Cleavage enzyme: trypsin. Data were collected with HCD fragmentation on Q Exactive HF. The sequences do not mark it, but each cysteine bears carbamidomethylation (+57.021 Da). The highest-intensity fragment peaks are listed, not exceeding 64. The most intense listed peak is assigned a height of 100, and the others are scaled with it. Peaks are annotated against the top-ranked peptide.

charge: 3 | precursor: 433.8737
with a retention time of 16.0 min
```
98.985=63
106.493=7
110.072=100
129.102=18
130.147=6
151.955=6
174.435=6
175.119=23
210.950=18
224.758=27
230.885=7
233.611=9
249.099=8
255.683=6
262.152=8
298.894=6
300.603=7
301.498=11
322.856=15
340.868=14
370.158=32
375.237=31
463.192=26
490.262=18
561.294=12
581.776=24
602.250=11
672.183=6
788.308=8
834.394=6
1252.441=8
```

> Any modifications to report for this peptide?
No reportable modification.

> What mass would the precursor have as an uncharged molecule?
In daltons, 1298.599, from (m/z − 1.00728) × 3.

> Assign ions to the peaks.
110.072 imm H | 175.119 y1 | 233.611 b4^2+ | 262.152 y2 | 370.158 b7^2+ | 375.237 y3 | 463.192 b9^2+ | 490.262 y4 | 561.294 y5 | 581.776 y11^2+ | 834.394 y8

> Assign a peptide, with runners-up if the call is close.
HGRDGTDADLSR
Match confidence: very strong

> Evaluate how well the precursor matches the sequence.
Taking 433.8727 as the calculated m/z, the error equals +2.3 ppm.